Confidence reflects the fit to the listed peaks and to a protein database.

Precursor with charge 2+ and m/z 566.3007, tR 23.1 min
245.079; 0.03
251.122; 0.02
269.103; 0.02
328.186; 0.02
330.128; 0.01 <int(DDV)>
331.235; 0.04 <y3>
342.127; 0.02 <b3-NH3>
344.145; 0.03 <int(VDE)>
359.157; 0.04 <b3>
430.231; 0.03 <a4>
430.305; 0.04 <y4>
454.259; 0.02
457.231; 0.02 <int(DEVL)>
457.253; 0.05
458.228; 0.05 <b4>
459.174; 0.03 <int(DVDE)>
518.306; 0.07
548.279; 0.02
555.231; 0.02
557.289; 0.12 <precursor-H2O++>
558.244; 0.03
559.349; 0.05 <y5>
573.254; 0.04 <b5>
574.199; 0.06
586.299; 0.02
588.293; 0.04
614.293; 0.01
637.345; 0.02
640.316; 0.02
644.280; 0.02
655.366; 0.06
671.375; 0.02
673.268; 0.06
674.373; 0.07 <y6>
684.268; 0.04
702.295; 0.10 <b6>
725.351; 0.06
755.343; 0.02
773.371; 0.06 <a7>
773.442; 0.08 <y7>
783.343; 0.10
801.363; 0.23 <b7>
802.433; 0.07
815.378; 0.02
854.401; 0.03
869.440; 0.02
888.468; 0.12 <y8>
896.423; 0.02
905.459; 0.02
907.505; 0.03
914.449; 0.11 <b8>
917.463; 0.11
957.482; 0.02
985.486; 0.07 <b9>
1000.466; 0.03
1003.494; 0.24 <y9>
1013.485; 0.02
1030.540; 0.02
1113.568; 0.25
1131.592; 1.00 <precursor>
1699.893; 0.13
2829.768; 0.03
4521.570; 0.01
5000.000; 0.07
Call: KDDVDEVLAK
Estimated probability: 0.99
Modifications: none
Chemical formula: C48H82N12O19
Calculated mass: 1130.5819 Da
Intensity explained: 60%
Bond coverage: 9 of 9
Neutral mass: 1130.587 Da
Stretches of unproven order: none
Probably co-isolated: MFEHMPNAR [z=2] - 457.253 -> y4, 588.293 -> y5, 725.351 -> y6, 854.401 -> y7

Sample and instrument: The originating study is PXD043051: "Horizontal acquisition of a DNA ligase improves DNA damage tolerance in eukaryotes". Derived from Adineta vaga. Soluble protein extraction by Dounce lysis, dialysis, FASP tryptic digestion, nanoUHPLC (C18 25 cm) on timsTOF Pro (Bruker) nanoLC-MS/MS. Sample conditions: material: whole animal soluble protein extract. For digestion, trypsin was used. Spectrometer: timsTOF Pro.